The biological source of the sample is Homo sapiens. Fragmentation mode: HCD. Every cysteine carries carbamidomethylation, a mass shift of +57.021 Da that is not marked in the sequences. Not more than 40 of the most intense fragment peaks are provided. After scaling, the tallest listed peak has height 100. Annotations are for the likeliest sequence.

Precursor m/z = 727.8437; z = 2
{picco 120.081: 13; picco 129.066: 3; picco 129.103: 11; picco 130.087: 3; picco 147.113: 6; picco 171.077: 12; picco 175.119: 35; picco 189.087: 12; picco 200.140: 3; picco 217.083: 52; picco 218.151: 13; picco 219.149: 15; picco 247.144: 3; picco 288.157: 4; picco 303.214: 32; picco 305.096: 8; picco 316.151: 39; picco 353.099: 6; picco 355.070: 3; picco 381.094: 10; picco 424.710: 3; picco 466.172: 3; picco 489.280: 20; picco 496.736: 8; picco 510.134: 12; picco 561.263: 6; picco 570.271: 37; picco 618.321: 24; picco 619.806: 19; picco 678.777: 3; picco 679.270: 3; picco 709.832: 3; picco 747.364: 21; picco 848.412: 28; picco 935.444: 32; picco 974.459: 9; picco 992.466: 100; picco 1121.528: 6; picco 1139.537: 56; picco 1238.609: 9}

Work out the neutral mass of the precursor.
1453.673 Da, which is the difference m/z − 1.00728 multiplied by 2.

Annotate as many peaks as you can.
y1+ +R at 175.12 | y2+ +K at 303.21 | y4+ +GE at 489.28 | y5+ +E at 618.32 | y6+ +E at 747.36 | y7+ +T at 848.41 | y7++ at 424.71 | y8+ +S at 935.44 | y9+ +G at 992.47 | y9++ at 496.74 | y10+ +F at 1139.54 | y10++ at 570.27 | y11+ +V at 1238.61 | y11++ at 619.81 | b2+ +TD at 217.08 | b3+ +V at 316.15 | y9-H2O+ at 974.46 | y10-H2O+ at 1121.53 | y10-H2O++ at 561.26 | a2+ at 189.09 | a3+ at 288.16 | VF-CO internal at 219.15 | VF internal at 247.14 | immonium F at 120.08

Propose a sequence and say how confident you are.
TDVFGSTEEGEKR (0.99)

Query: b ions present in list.
b2 and b3.

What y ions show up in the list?
y1, y2, y4, y5, y6, y7, y8, y9, y10 and y11.